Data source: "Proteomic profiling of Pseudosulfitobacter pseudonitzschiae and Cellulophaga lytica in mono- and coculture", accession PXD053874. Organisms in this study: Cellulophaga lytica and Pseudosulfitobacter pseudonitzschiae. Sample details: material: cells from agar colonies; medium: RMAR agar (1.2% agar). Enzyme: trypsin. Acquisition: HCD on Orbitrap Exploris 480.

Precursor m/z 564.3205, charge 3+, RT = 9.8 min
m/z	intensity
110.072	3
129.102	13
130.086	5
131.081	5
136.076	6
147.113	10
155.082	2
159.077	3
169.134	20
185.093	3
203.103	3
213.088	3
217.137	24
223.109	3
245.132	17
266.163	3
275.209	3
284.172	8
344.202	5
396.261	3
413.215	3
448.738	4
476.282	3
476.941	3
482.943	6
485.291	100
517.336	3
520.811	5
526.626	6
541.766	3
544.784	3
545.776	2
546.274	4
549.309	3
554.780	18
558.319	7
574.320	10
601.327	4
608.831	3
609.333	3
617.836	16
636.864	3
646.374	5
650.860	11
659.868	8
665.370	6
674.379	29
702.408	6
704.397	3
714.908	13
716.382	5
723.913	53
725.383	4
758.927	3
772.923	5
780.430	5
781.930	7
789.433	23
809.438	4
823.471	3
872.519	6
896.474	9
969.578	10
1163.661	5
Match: LMVIHRETGKIEHK
Match confidence: firm, 99%
Next best: -
Formula: C74H127N23O20S | Bonds covered: 8 of 13 | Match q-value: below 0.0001 | Species: Cellulophaga lytica | Observed mass: 1689.940 Da | Order not shown by the fragments: R6-I11
Interpreted peaks:
110.072	3	immonium H
129.102	13	y1-H2O
130.086	5	y1-NH3
131.081	5	internal TG-CO
136.076	6	none
147.113	10	y1
155.082	2	none
159.077	3	internal TG
169.134	20	none
185.093	3	none
203.103	3	none
213.088	3	none
217.137	24	a2
223.109	3	none
245.132	17	b2
266.163	3	y2-H2O
275.209	3	none
284.172	8	y2
344.202	5	b3
396.261	3	none
413.215	3	y3
448.738	4	none
476.282	3	none
476.941	3	none
482.943	6	y12³⁺
485.291	100	none
517.336	3	none
520.811	5	none
526.626	6	y13³⁺
541.766	3	none
544.784	3	none
545.776	2	none
546.274	4	none
549.309	3	y9²⁺
554.780	18	none
558.319	7	p-H2O³⁺
574.320	10	b10-H2O²⁺
601.327	4	none
608.831	3	y10-H2O²⁺
609.333	3	y10-H2O²⁺ M+1
617.836	16	y10²⁺
636.864	3	none
646.374	5	none
650.860	11	none
659.868	8	none
665.370	6	y11-H2O²⁺
674.379	29	y11²⁺
702.408	6	none
704.397	3	b12²⁺
714.908	13	y12-H2O²⁺
716.382	5	none
723.913	53	y12²⁺
725.383	4	none
758.927	3	none
772.923	5	b13²⁺
780.430	5	y13-H2O²⁺
781.930	7	none
789.433	23	y13²⁺
809.438	4	none
823.471	3	none
872.519	6	none
896.474	9	none
969.578	10	none
1163.661	5	none